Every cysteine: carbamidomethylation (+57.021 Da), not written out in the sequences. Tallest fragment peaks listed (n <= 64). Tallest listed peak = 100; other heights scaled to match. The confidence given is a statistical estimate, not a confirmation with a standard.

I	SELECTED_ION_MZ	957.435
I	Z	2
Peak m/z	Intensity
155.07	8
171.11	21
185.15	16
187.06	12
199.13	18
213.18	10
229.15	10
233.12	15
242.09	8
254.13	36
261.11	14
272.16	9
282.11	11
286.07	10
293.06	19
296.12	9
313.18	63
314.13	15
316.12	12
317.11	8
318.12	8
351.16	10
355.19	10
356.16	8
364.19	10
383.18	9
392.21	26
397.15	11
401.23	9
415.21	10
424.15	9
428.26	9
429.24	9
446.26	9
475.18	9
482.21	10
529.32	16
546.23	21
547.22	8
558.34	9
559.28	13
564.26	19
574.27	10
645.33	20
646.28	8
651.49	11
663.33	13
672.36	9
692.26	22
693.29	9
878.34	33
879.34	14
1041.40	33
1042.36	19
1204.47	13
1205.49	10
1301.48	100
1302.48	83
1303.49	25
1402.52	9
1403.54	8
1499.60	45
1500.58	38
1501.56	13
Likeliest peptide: EGIDPTPYYWYTDQR(+10.01) (almost certain)
Modified residues: a heavy SILAC label on R15; Bonds covered: 12 of 14; Protein match: Asparagine--tRNA ligase, cytoplasmic (NARS1, O43776); Location: 492-506; Organism: Homo sapiens; Precursor neutral mass: 1912.855 Da; Order taken from the database: E1-G2, I3-D4
Peak identities: 185.15 = y1; 187.06 = b2; 272.16 = a3; 282.11 = b3-H2O; 296.12 = y2-NH3; 313.18 = y2; 397.15 = b4-H2O; 415.21 = b4; 428.26 = y3; 529.32 = y4; 651.49 = y9++; 692.26 = y5; 693.29 = y5 M+1; 878.34 = y6; 879.34 = y6 M+1; 1041.40 = y7; 1042.36 = y7 M+1; 1204.47 = y8; 1205.49 = y8 M+1; 1301.48 = y9; 1302.48 = y9 M+1; 1402.52 = y10; 1403.54 = y10 M+1; 1499.60 = y11; 1500.58 = y11 M+1

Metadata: Sample species: Homo sapiens. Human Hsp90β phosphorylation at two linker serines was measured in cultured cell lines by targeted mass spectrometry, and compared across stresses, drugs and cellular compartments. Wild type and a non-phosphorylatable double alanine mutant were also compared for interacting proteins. Acquisition was done on Orbitrap Fusion. Fragment masses are of low resolution, good to about 0.5 m/z.